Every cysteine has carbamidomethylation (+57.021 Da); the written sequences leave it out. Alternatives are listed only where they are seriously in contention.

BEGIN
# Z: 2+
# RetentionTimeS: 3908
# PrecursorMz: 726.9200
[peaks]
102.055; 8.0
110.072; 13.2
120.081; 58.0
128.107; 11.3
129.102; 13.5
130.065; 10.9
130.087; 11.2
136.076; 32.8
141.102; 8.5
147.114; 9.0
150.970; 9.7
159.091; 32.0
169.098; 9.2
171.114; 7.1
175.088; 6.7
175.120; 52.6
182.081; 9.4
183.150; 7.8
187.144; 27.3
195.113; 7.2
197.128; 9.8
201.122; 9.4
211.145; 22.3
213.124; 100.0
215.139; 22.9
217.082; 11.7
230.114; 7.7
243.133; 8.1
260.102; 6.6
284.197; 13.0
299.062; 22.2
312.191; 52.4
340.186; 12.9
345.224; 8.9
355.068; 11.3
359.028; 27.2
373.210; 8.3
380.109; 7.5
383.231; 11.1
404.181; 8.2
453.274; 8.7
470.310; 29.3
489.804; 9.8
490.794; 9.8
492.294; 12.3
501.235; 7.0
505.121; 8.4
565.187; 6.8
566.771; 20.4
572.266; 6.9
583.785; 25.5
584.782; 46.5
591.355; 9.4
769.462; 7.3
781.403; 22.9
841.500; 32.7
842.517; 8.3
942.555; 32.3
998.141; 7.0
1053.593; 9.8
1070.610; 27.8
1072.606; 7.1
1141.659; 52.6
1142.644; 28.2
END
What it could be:
1. (+42.01)-AVVAQTLHVFGLR (high, 99%)
Mods: acetylation on the N-terminus
Chemical formula: C67H109N19O17
Calculated monoisotopic mass: 1451.8249 Da
Error: +0.4 ppm
Intensity explained: 49%
Backbone bonds with an ion: 9 of 12
Protein: Cilia- and flagella-associated protein 57 (CFAP57, Q96MR6)
Position in protein: 3-15
Protein's organism: Homo sapiens
Order not fixed by the main ion series: A1-V2, L7-H8, G11-L12
Annotated peaks: b2 = 213.12, imm F = 120.08, y10 = 1141.66, y1 = 175.12, b3 = 312.19, y7 = 841.50, y8 = 942.56, y9 = 1070.61, int(TL-28) = 187.14, int(TL) = 215.14, imm H = 110.07, a3 = 284.20, y4 = 492.29, b4 = 383.23, y9-17 = 1053.59, int(TL-18) = 197.13, y5 = 591.36, y3 = 345.22, int(QT) = 230.11, b2-18 = 195.11, int(VA) = 171.11

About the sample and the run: The sample originates from Homo sapiens. Conditions of this sample: material: ejaculated spermatozoa. Ion dissociation was performed by HCD.